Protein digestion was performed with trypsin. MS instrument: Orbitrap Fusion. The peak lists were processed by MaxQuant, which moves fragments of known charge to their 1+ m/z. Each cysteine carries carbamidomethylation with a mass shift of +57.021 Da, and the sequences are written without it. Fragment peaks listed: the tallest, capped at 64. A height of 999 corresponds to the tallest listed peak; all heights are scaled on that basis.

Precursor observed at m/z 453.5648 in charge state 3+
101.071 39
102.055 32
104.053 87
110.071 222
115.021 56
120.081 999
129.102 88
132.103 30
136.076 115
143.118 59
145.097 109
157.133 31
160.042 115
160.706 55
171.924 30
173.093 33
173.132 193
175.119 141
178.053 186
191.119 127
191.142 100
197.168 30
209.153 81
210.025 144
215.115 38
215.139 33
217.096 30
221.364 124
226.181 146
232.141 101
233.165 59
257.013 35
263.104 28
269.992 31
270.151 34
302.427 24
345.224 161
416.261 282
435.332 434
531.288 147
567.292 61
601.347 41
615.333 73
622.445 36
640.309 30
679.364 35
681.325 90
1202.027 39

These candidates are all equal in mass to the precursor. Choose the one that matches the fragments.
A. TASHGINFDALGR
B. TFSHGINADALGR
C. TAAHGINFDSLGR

It's A: TASHGINFDALGR. b and y ions matched to peaks: 8 for A, 5 for B and 4 for C.

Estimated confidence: high, 99%
Annotated peaks: y1 (175.119) | y2 (232.141) | y3 (345.224) | y4 (416.261) | y5 (531.288) | b2 (173.093) | b6 (567.292) | b7 (681.325) | y2-17 (215.115) | a2 (145.097) | internal FD (263.104) | H immonium (110.071) | F immonium (120.081)